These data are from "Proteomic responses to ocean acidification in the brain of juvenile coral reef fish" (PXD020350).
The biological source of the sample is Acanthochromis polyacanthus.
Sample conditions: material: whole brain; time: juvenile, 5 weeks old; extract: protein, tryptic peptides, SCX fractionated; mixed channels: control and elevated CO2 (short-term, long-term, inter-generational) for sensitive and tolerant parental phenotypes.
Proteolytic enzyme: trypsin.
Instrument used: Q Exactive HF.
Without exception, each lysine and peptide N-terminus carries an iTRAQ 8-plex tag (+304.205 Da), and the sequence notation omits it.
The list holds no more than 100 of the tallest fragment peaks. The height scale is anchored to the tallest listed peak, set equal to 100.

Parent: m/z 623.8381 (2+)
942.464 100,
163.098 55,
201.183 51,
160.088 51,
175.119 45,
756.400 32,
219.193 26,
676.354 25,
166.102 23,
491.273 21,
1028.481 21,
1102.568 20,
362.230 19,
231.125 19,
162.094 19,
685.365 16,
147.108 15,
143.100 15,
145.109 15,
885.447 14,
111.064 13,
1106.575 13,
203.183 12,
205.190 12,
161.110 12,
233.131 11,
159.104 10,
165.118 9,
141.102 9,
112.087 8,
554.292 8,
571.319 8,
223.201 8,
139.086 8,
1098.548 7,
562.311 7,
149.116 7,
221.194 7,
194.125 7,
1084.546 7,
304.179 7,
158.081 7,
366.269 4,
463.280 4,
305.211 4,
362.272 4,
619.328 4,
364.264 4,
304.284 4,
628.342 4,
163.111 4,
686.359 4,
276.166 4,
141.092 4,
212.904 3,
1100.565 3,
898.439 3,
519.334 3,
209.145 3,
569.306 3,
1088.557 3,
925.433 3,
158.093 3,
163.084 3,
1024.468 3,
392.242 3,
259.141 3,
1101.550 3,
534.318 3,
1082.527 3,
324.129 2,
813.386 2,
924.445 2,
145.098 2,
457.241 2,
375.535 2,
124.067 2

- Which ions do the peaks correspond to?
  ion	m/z
y1	175.119
y8	756.400
b5	676.354
b2	491.273
b1	362.230
y7	685.365
y9	885.447
immonium R-NH3	112.087
y5-NH3	554.292
y5	571.319
b3	562.311
a2	463.280
whole tag	305.211
b4	619.328
y6	628.342
y2	276.166
y1-NH3	158.093
y2-NH3	259.141
a3	534.318
y4-NH3	457.241

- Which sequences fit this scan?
  GEAGGPPTTR
Assignment confidence: 0.99

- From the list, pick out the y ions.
  y1, y2, y5, y6, y7, y8 and y9.

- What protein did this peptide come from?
  MTCL family member 3b (A0A3Q1EGX1), residues 456 to 465 (other genes whose proteins hold it: 1).